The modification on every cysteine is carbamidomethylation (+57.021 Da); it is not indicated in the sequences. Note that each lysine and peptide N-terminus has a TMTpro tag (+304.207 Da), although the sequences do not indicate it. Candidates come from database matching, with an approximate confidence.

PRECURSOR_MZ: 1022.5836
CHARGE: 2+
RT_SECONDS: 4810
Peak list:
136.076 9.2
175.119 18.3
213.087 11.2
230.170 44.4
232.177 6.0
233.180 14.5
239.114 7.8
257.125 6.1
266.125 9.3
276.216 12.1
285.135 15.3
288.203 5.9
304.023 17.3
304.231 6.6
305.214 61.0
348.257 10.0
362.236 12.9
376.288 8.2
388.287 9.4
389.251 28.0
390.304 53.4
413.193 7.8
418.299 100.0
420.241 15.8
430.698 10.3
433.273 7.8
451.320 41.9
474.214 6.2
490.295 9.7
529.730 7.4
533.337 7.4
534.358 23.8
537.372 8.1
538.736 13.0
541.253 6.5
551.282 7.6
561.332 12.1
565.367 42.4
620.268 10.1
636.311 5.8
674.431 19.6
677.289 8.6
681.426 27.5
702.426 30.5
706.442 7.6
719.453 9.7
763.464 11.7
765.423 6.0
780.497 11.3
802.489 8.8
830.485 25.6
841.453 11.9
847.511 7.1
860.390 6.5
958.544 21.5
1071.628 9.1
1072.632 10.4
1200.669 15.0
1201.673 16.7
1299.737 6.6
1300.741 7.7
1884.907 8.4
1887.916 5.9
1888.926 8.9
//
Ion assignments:
- 418.30: b1+
- 305.21: tag ion
- 390.30: a1+
- 565.37: b2+
- 451.32: y1+
- 702.43: b3+
- 681.43: y3-CH4SO+
- 830.49: b4+
- 534.36: y2-CH4SO+
- 958.54: b5+
- 674.43: a3+
- 1201.67: b7+ iso1
- 1200.67: b7+
- 780.50: y4-CH4SO+
- 1072.63: b6+ iso1
- 1071.63: b6+
- 802.49: a4+
- 537.37: a2+
- 413.19: internal-FHQ
- 1300.74: b8+ iso1
- 1299.74: b8+
- 541.25: internal-FHQQ
Proposed peptides:
* IFHQQLEVFM(+15.99)K (secure)
Formula: C83[13C]14H152N18[15N]4O23S
Calculated monoisotopic mass: 2043.1472 Da
Error: +2.6 ppm
Share of listed intensity explained: 55%
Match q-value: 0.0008
Residues whose order the peaks leave open: F9-M10
Probable second peptide in the scan: GAGAFGYFEVTHDITR/2 at m/z 1023.03, with y1+ 175.12, y3+ 389.25, b2+ 433.27, b3+ 490.30, b4+ 561.33, b6+ 765.42, y7+ 841.45

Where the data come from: Material from Rattus norvegicus was analysed. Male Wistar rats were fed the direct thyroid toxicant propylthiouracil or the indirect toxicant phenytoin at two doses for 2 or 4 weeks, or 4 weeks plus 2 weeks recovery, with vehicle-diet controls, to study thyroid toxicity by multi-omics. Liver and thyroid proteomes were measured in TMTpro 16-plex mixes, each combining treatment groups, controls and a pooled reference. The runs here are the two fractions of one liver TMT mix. Sample conditions: strain: Wistar (RjHan:WI), male; material: liver; fraction: 1. The proteins underwent trypsin digestion. Instrument: Q Exactive HF, HCD.